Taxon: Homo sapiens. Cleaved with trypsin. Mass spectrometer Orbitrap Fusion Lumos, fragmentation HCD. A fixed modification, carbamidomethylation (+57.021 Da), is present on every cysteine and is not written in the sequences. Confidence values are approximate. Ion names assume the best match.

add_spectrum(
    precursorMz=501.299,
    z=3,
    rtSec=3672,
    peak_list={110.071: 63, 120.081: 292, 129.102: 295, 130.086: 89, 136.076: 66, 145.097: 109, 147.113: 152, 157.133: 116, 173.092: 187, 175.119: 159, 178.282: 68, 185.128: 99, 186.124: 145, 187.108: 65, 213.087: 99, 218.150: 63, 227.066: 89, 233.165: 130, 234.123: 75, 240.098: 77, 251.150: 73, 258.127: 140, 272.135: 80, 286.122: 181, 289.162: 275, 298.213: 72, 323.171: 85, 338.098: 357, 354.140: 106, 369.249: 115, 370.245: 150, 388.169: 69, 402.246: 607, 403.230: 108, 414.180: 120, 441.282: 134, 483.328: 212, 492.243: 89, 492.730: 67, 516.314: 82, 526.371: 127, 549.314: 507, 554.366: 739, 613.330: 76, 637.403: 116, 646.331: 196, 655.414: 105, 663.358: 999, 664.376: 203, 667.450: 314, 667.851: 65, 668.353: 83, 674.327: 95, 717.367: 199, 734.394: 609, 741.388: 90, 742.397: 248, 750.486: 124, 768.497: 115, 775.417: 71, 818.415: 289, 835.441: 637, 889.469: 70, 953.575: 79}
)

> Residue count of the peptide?
The peptide has 14 residues.

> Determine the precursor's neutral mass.
Using (m/z − 1.00728) × 3, the mass is 1500.875 Da.

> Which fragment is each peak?
- 175.12: y1
- 289.16: y2
- 402.25: y3
- 549.31: y4
- 663.36: y5
- 734.39: y6
- 835.44: y7
- 186.12: b2
- 370.25: b4
- 483.33: b5
- 554.37: b6
- 667.45: b7
- 768.50: b8
- 953.58: b10
- 272.14: y2-NH3
- 646.33: y5-NH3
- 717.37: y6-NH3
- 818.42: y7-NH3
- 233.17: b5-H2O^2
- 750.49: b8-H2O
- 526.37: a6
- 145.10: int(TA-CO)
- 157.13: int(LA-CO)
- 173.09: int(TA)
- 185.13: int(LA)
- 298.21: int(LAI)
- 369.25: int(LAIA)
- 120.08: imm F

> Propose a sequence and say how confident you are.
GKLAIAITANFINR
Probability: 0.99
Not ruled out: none

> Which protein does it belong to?
[F-actin]-monooxygenase MICAL2 (MICAL2, O94851), residues 239 to 252; the same sequence is also encoded elsewhere (other genes: 1).

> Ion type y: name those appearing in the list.
y1, y2, y3, y4, y5, y6 and y7.